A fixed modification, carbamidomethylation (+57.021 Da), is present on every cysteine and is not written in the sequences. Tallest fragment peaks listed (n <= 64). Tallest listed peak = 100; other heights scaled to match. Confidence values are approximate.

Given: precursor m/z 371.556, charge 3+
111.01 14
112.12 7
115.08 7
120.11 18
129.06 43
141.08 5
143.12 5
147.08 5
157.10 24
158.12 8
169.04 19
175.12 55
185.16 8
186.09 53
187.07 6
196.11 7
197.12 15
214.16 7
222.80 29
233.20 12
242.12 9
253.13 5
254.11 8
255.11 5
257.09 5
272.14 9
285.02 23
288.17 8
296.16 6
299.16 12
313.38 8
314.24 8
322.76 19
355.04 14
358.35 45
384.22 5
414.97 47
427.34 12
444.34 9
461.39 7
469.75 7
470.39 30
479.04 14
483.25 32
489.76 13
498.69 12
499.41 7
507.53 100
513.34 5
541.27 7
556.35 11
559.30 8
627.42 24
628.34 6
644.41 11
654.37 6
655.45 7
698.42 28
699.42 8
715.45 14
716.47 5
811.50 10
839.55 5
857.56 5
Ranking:
1. VGQLAAEIRR [0.70]
2. VGQIAAEIRR [0.25]
I/L variants: identical fragment masses.
Matched peaks (best match):
- a2+, 129.06
- b2+, 157.10
- y1+, 175.12
- y3++, 222.80
- a3+, 257.09
- b3+, 285.02
- y5++, 322.76
- y6++, 358.35
- y7++, 414.97
- y3-NH3+, 427.34
- y3+, 444.34
- y8++, 479.04
- y9++, 507.53
- y4-NH3+, 556.35
- y5+, 644.41
- y6-NH3+, 698.42
- y6-NH3+ iso1, 699.42
- y6+, 715.45
- y6+ iso1, 716.47
- y7-NH3+, 811.50

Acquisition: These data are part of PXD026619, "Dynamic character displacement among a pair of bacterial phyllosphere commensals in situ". Species in the dataset: Rhizobium sp. Leaf68 and Sphingomonas sp. Leaf257. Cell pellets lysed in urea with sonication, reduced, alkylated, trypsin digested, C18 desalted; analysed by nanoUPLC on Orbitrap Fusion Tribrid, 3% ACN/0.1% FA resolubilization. The proteins had been digested by trypsin. Acquisition: HCD on Orbitrap Fusion. The fragment scans are low resolution (about ±0.5 m/z).